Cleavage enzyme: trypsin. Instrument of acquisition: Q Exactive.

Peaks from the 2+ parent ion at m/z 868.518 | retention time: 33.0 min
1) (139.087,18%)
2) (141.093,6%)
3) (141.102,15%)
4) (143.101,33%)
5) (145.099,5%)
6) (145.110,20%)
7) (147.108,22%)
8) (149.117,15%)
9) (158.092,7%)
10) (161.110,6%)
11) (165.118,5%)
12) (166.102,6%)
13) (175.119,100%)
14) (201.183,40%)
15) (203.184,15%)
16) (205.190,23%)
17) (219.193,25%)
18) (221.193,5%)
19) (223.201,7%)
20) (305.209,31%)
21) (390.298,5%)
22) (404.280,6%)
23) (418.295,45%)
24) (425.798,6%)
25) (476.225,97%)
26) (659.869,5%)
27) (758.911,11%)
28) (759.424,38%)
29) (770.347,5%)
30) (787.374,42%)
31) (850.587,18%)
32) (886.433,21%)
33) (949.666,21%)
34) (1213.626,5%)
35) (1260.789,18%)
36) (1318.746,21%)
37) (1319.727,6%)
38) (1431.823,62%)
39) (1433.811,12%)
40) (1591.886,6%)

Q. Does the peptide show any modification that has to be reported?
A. Yes, this peptide has an iTRAQ 8-plex tag on the N-terminus, an iTRAQ 8-plex tag on K2 and deamidation on N8.

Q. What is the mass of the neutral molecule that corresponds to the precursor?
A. The m/z less the proton mass (1.00728), all multiplied by 2, is 1735.021 Da.

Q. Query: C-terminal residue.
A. R = arginine.

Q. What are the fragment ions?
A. y1 at 175.119, y3 at 476.225, b1 at 418.295, y6 at 787.374, intact tag at 305.209, y8 at 1318.746, y7 at 886.433, b3 at 949.666, b6 at 1260.789, b2 at 850.587, y1-NH3 at 158.092, a1 at 390.298, y6-NH3 at 770.347, y8 2+ at 659.869

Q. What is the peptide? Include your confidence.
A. {"(itraq8)-IK(itraq8)VPVDWN(deam)R": 0.98}

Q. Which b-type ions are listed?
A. b1, b2, b3 and b6.

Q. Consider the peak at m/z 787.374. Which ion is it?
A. What appears at m/z 787.374 is y6, namely the last 6 residues (PVDWNR), charge 1+.

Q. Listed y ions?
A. y1, y3, y6, y7 and y8.